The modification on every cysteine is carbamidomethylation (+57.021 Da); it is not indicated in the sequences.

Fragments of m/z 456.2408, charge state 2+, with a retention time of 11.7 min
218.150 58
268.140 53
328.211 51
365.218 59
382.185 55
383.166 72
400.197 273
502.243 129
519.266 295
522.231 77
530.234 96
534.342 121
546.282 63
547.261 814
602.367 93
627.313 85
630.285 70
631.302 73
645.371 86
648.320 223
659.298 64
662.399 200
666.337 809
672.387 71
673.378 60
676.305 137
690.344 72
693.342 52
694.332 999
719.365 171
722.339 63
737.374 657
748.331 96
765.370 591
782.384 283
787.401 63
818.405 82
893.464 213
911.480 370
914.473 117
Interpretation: QRDFFAK (98%)
Modifications: none
Theoretical neutral mass: 910.4661 Da
Precursor mass error: +1.0 ppm
Intensity explained: 66%
Bonds covered: 5 of 6
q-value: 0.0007
Observed mass: 910.467 Da
Order taken from the database: Q1-R2
Labelled peaks:
218.150 → y2
268.140 → b2-NH3
365.218 → y3
382.185 → b3-H2O
383.166 → b3-NH3
400.197 → b3
519.266 → a4
530.234 → b4-NH3
547.261 → b4
627.313 → y5
666.337 → a5
694.332 → b5
737.374 → a6
765.370 → b6
911.480 → parent

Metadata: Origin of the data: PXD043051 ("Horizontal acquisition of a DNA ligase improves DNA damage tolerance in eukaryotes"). The biological source of the sample is Adineta vaga. Conditions of this sample: material: whole animal soluble protein extract. For digestion, trypsin was used. Mass spectrometer used: timsTOF Pro.